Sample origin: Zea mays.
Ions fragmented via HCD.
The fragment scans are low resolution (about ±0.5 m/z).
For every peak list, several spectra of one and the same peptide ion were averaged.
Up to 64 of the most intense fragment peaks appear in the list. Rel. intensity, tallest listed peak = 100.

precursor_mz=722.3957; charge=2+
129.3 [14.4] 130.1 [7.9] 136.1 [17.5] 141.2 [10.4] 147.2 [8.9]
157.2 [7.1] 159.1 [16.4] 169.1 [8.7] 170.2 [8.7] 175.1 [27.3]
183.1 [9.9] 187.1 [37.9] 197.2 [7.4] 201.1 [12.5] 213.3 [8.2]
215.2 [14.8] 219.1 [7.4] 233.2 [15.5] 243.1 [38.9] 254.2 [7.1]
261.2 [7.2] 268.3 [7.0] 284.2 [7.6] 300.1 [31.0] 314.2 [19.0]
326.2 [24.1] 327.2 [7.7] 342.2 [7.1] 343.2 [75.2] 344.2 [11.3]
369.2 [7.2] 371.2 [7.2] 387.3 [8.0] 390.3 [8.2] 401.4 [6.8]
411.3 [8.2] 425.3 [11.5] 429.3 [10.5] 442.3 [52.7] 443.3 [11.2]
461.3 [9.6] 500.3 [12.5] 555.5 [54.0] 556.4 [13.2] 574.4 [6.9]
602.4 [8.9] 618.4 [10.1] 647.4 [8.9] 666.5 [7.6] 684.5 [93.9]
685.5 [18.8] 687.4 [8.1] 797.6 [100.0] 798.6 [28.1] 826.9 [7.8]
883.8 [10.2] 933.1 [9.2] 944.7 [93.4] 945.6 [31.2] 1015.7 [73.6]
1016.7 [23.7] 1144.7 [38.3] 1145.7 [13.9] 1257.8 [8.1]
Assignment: GELEAFLEIVPAR [0.99]
Modifications: none; Molecular formula: C66H106N16O20; Calculated mass: 1442.7769 Da; Bonds covered: 10 of 12
Annotation:
157.2  y_1-H2O
159.1  a_2
169.1  b_2-H2O
170.2  b_2-NH3
175.1  y_1
187.1  b_2
300.1  b_3
326.2  y_3-NH3
343.2  y_3
390.3  y_7-H2O 2+
401.4  a_4
411.3  b_4-H2O
425.3  y_4-NH3
429.3  b_4
442.3  y_4
443.3  y_4 isotope
500.3  b_5
555.5  y_5
556.4  y_5 isotope
647.4  b_6
666.5  y_6-H2O
684.5  y_6
685.5  y_6 isotope
797.6  y_7
798.6  y_7 isotope
944.7  y_8
945.6  y_8 isotope
1015.7  y_9
1016.7  y_9 isotope
1144.7  y_10
1145.7  y_10 isotope
1257.8  y_11